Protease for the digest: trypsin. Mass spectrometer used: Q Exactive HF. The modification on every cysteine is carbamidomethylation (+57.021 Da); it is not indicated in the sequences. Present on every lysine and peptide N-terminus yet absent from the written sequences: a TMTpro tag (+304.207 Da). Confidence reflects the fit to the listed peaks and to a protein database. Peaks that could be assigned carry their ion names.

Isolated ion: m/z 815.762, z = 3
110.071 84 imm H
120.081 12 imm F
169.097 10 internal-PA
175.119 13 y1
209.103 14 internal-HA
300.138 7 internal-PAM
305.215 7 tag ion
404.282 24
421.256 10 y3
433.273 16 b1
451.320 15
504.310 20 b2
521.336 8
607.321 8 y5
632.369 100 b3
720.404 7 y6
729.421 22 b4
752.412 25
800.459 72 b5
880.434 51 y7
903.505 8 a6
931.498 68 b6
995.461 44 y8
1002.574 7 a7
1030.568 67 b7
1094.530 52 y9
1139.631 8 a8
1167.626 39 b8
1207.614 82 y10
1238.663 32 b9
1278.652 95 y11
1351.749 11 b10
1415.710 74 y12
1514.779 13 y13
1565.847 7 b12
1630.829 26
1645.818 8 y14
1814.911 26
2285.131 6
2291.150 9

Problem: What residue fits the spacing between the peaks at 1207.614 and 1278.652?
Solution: The spacing comes out at 71.038. That corresponds to alanine (A), residue mass 71.037.

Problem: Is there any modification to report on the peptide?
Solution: The answer is no.

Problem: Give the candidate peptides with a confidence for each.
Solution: QAQPAMVHALVDCLGEFVR
Confidence: firm

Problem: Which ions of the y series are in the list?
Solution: y1, y3, y5, y6, y7, y8, y9, y10, y11, y12, y13 and y14.